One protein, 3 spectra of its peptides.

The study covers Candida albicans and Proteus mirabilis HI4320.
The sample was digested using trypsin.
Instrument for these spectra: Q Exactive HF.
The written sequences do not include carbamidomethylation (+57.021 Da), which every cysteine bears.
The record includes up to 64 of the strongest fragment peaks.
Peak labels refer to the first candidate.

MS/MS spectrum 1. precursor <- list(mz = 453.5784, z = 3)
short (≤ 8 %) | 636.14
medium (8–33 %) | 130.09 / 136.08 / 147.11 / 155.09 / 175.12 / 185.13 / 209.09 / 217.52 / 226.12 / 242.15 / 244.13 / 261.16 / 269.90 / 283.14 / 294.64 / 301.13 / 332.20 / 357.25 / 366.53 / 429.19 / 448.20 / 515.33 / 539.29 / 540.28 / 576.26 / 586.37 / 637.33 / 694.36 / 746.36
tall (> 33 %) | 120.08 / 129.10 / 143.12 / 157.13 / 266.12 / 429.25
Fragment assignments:
- 147.11: y1 +K
- 261.16: y2 +N
- 332.20: y3 +A
- 429.25: y4 +P
- 694.36: y6 +HQ
- 185.13: b2 +LA
- 242.15: b3 +G
- 129.10: y1-H2O
- 130.09: y1-NH3
- 244.13: y2-NH3
- 540.28: y5-NH3
- 157.13: a2
- 226.12: QP internal
- 266.12: HQ internal
- 301.13: YH internal
- 429.19: YHQ internal
- 448.20: FYH internal
- 576.26: FYHQ internal
- 120.08: immonium F
- 136.08: immonium Y
Suggested sequence: LAGIFYHQPANK (99%)

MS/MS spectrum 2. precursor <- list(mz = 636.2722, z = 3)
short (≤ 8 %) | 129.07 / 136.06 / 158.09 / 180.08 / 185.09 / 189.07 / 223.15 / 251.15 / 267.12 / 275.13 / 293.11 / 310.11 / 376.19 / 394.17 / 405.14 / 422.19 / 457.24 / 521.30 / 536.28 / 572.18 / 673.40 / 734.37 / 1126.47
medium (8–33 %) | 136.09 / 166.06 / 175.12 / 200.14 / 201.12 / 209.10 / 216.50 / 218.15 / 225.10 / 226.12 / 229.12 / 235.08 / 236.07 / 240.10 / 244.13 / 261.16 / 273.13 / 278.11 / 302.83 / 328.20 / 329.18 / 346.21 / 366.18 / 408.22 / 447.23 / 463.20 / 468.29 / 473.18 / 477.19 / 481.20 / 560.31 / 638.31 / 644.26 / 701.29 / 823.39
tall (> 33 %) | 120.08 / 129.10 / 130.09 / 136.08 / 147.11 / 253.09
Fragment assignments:
- 147.11: y1 +K
- 218.15: y2 +A
- 346.21: y3 +Q
- 638.31: y5 +YE
- 823.39: y7 +AN
- 1126.47: y10 +GDM
- 253.09: b2 +DH
- 366.18: b3 +L
- 481.20: b4 +D
- 644.26: b5 +Y
- 477.19: b8++ +HGD
- 129.10: y1-H2O
- 130.09: y1-NH3
- 200.14: y2-H2O
- 201.12: y2-NH3
- 328.20: y3-H2O
- 329.18: y3-NH3
- 457.24: y4-H2O
- 235.08: b2-H2O
- 463.20: b4-H2O
- 225.10: a2
- 223.15: HL-CO internal
- 229.12: LD internal
- 251.15: HL internal
- 278.11: NY internal
- 293.11: YE internal
- 310.11: HGD internal
- 473.18: DYHG internal
- 136.08: immonium Y
Suggested sequence: DHLDYHGDMANYEQAK (99%)

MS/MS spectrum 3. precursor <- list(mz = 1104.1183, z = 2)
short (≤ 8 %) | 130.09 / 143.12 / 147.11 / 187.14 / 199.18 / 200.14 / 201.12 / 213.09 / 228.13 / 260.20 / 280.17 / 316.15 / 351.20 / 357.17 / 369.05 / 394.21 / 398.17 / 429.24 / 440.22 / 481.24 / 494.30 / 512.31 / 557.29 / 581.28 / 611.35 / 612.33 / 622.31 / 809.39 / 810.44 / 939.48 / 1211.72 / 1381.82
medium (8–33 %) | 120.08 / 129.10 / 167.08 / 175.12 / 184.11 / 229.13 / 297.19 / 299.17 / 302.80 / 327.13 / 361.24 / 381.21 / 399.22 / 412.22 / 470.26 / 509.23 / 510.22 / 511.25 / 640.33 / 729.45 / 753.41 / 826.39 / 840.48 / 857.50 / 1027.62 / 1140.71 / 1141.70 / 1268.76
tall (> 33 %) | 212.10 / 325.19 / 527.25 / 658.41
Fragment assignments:
- 147.11: y1 +K
- 260.20: y2 +L
- 361.24: y3 +T
- 658.41: y6 +PSL
- 729.45: y7 +A
- 857.50: y8 +Q
- 1027.62: y10 +GI
- 1140.71: y11 +L
- 1211.72: y12 +A
- 1268.76: y13 +G
- 1381.82: y14 +L
- 398.17: b4
- 511.25: b5 +L
- 826.39: b8 +SDL
- 939.48: b9 +L
- 129.10: y1-H2O
- 130.09: y1-NH3
- 840.48: y8-NH3
- 299.17: GIQ internal
- 316.15: LSD internal
- 325.19: PNL internal
- 327.13: DPN internal
- 399.22: DLLG internal
- 412.22: PNLS internal
- 429.24: LSDL internal
- 440.22: DPNL internal
- 512.31: PSLTL internal
- 527.25: PNLSD internal
- 640.33: PNLSDL internal
Suggested sequence: ADPNLSDLLGALGIQAPSLTLK (99%)

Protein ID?
UDP-N-acetylmuramoyl-L-alanyl-D-glutamate--2,6-diaminopimelate ligase (murE, B4F116, Proteus mirabilis).

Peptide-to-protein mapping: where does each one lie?
ADPNLSDLLGALGIQAPSLTLK (2-23), LAGIFYHQPANK (97-108), DHLDYHGDMANYEQAK (210-225).

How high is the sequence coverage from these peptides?
50 of 495 residues covered (10%).